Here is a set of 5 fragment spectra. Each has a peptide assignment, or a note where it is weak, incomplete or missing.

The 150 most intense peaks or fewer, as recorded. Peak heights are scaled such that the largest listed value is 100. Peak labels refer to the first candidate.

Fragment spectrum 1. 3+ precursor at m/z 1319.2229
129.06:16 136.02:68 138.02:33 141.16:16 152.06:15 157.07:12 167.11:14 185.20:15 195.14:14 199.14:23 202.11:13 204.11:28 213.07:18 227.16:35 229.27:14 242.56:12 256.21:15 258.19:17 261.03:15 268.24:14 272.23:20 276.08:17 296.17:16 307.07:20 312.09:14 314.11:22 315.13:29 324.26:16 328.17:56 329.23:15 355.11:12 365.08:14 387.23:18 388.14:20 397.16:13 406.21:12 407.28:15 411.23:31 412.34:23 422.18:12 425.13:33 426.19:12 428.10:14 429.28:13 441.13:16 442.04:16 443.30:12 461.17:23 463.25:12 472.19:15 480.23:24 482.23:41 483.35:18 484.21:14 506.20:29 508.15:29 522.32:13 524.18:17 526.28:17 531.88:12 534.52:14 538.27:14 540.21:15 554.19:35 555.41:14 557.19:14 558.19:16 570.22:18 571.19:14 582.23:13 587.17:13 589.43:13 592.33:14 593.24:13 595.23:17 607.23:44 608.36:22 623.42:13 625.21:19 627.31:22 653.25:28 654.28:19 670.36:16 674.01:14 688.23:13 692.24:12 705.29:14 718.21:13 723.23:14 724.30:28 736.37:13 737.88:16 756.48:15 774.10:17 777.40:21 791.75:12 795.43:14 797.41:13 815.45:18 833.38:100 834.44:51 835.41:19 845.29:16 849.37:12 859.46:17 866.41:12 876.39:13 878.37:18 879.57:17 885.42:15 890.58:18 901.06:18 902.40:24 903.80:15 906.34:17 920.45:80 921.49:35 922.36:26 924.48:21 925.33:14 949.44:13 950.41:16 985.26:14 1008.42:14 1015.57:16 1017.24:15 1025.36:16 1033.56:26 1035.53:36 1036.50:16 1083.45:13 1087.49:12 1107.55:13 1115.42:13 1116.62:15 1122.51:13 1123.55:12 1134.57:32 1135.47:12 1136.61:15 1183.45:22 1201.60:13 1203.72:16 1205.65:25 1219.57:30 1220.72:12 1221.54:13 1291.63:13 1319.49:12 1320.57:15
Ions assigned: -
Hits: none found

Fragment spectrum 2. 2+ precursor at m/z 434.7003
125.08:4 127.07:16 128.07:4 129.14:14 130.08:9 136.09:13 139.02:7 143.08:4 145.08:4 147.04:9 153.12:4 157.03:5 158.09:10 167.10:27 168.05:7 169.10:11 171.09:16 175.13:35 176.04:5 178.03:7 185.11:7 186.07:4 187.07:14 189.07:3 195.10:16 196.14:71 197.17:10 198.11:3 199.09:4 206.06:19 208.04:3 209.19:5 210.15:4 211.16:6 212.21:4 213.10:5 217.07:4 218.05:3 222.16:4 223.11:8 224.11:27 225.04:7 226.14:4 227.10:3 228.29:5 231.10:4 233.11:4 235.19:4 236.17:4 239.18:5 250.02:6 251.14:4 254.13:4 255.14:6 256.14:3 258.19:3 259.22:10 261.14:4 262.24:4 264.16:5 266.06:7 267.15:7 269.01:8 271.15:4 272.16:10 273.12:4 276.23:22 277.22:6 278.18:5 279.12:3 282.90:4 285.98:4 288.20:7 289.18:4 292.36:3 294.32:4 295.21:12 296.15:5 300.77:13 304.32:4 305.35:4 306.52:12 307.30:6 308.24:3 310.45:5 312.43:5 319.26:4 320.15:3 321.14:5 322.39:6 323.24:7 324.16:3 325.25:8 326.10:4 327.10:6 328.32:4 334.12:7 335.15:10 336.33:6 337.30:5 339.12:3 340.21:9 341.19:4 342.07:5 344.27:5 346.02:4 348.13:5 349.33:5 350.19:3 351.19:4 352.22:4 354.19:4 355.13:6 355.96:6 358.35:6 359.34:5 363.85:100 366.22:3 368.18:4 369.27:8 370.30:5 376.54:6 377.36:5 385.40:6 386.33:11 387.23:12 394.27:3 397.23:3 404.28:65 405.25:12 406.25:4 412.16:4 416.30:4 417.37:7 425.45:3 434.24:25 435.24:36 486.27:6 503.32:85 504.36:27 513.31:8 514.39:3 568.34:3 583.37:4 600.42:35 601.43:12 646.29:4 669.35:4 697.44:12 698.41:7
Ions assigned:
175.13  y1
276.23  y2
404.28  y3
503.32  y4
600.42  y5
300.77  y5^2
269.01  b2
366.22  b3
158.09  y1-NH3
259.22  y2-NH3
387.23  y3-NH3
171.09  b2-H3PO4
348.13  b3-H2O
405.25  y3 isotope
504.36  y4 isotope
601.43  y5 isotope
Hits:
#1 T(+79.97)SPVQTR, probability 90%
Chemical formula: C32H58N11O15P | Monoisotopic mass: 867.3851 Da | Share of listed intensity explained: 27% | Residues the ladder does not order: T1-S2

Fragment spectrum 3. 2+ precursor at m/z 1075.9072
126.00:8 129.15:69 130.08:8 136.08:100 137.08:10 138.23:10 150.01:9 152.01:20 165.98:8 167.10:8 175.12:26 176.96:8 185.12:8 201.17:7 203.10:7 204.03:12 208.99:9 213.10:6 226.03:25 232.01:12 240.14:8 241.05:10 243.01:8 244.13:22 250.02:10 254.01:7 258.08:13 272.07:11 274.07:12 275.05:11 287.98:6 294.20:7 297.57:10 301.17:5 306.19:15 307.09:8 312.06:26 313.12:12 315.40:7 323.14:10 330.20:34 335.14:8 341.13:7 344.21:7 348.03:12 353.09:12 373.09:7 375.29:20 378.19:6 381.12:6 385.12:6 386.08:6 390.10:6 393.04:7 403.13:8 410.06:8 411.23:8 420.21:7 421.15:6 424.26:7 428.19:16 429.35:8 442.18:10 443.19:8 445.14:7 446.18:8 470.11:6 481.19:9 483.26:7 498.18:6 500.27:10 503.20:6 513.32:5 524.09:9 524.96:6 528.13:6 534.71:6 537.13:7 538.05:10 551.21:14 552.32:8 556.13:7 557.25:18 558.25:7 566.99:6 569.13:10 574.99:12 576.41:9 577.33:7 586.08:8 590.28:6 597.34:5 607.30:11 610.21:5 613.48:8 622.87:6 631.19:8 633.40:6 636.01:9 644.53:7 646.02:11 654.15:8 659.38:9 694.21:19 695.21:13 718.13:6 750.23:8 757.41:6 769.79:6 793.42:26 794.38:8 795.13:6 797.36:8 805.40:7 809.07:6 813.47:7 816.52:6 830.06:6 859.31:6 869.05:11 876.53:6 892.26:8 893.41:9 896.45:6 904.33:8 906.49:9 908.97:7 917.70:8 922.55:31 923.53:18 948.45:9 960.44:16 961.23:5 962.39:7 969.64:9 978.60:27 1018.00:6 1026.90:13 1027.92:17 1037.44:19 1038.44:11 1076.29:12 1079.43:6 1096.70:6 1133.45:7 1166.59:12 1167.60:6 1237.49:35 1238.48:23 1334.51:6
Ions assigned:
274.07  y2
375.29  y3
607.30  y5
694.21  y6
793.42  y7
922.55  y8
1037.44  y9
1166.59  y10
1237.49  y11
203.10  b2
446.18  b4
590.28  y5-NH3
1334.51  y12-H2O
185.12  b2-H2O
428.19  b4-H2O
557.25  b5-H2O
175.12  y1 or a2
1026.90  precursor-H3PO4^2
794.38  y7 isotope
923.53  y8 isotope
1038.44  y9 isotope
1167.60  y10 isotope
1238.48  y11 isotope
Hits:
#1 DSDKES(+79.97)GDAEDEVSCETVR, probability 99%
Chemical formula: C79H128N23O43PS | Monoisotopic mass: 2149.7995 Da | Share of listed intensity explained: 22% | Residues the ladder does not order: D1-S2, D3-K4, E5-D8, C15-E16, V18-R19

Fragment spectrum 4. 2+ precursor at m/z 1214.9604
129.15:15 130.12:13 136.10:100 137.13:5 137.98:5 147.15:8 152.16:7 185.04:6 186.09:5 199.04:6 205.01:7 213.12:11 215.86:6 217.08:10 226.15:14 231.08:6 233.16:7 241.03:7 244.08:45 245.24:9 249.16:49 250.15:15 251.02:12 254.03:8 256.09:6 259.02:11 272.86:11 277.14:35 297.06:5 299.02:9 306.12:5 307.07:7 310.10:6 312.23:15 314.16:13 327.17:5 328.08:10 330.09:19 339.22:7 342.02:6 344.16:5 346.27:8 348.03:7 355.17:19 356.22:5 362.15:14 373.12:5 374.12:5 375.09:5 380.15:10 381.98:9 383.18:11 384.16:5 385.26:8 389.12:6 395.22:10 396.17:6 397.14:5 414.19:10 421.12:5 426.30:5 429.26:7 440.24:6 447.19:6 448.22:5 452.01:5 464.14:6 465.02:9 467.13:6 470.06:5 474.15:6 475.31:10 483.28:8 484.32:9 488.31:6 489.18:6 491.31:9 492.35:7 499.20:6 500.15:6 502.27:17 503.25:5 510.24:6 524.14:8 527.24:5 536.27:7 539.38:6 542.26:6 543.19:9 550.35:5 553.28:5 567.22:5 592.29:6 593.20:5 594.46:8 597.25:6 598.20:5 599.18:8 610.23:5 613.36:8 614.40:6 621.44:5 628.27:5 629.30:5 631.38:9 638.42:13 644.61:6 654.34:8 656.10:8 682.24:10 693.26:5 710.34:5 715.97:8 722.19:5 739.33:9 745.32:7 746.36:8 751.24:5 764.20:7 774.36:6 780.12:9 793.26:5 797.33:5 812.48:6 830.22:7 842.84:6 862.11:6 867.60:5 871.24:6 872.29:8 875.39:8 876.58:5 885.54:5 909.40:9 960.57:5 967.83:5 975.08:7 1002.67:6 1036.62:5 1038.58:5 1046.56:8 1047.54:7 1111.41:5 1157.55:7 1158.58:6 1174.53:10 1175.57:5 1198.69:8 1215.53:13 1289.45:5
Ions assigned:
147.15  y1
244.08  y2
373.12  y3
502.27  y4
631.38  y5
746.36  y6
875.39  y7
1046.56  y9
1174.53  y10
1289.45  y11
277.14  b2
440.24  b3
527.24  b4
656.10  b5
129.15  y1-H2O
226.15  y2-H2O
355.17  y3-H2O
484.32  y4-H2O
259.02  b2-H2O
638.42  b5-H2O
249.16  a2
628.27  a5
136.10  imm Y
503.25  y4 isotope
876.58  y7 isotope
1047.54  y9 isotope
1175.57  y10 isotope
Hits:
#1 IYYSEETSS(+79.97)DQGNEDEEEPK, probability 40%
#2 IYYSEETS(+79.97)SDQGNEDEEEPK, probability 30%
#3 IYYSEET(+79.97)SSDQGNEDEEEPK, probability 20%
#4 IYYS(+79.97)EETSSDQGNEDEEEPK, probability 10%
Same sequence; the site is what is uncertain.

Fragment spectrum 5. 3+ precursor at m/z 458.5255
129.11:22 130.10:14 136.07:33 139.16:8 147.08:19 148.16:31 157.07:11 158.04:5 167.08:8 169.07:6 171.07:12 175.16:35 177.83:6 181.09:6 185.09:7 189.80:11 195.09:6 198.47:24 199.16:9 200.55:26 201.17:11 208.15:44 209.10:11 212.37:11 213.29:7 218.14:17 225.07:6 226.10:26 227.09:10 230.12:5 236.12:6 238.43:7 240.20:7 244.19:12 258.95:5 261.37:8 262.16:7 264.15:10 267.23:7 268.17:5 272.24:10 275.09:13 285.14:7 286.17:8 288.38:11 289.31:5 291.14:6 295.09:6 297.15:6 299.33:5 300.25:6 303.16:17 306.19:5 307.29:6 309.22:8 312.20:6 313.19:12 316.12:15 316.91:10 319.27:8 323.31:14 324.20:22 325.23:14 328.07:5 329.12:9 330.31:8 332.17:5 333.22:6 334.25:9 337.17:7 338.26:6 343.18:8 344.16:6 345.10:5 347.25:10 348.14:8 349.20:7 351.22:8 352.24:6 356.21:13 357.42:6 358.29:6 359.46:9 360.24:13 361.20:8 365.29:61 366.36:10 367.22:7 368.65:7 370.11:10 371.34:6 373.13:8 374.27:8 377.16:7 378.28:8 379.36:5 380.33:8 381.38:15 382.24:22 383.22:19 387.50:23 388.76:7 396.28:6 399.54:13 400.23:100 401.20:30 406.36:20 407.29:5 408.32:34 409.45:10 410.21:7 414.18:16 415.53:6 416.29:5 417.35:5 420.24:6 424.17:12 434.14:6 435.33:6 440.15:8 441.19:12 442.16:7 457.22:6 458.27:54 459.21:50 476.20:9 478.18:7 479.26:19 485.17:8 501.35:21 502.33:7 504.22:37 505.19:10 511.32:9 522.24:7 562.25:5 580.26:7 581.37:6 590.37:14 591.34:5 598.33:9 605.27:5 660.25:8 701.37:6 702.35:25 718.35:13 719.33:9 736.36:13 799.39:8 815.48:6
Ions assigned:
175.16  y1
303.16  y2
400.23  y3
501.35  y4
598.33  y5
324.20  b2
522.24  b4
226.10  b2-H3PO4
323.31  b3-H3PO4
504.22  b4-H2O
129.11  a1
401.20  y3 isotope
502.33  y4 isotope
505.19  b4-H2O isotope
Hits:
#1 RS(+79.97)PTSS(+79.97)PTPQR, probability 45%
#2 RS(+79.97)PTS(+79.97)SPTPQR, probability 20%
#3 RSPTS(+79.97)S(+79.97)PTPQR, probability 10%
#4 RSPTSS(+79.97)PT(+79.97)PQR, probability 10%
Same sequence; the site is what is uncertain.

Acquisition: This one is from Mus musculus. The mass spectrometer used for acquisition was Orbitrap Fusion Lumos. Fragments were measured at unit resolution, so match them within 0.5 m/z.